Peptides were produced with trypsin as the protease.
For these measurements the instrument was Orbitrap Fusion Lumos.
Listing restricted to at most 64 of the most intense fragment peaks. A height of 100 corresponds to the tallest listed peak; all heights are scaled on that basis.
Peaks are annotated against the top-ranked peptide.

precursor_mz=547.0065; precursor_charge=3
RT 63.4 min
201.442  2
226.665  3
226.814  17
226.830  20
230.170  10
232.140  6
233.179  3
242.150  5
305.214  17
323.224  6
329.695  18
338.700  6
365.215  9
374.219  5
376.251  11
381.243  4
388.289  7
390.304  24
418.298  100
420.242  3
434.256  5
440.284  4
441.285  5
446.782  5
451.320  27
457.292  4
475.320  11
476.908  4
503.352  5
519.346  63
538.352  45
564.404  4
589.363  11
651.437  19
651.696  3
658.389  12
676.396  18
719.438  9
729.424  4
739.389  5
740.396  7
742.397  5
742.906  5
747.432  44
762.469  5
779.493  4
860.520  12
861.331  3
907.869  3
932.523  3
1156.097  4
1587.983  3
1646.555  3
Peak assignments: 305.214 is whole tag | 376.251 is b1+ | 381.243 is y4-H2O++ | 451.320 is y1+ | 475.320 is b2+ | 538.352 is y2+ | 589.363 is b3+ | 651.437 is y3+ | 658.389 is b4-H2O+ | 676.396 is b4+ | 719.438 is a5+ | 729.424 is b5-H2O+ | 747.432 is b5+ | 762.469 is y4-NH3+ | 779.493 is y4+ | 860.520 is b6+
Call: [+304.2071]-AVNSALQLSK[+304.2071]
Match confidence: confident, 99%
Modifications: a TMTpro tag on the N-terminus and a TMTpro tag on K10
Precursor error: +0.9 ppm
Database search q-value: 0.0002
Neutral mass: 1637.998 Da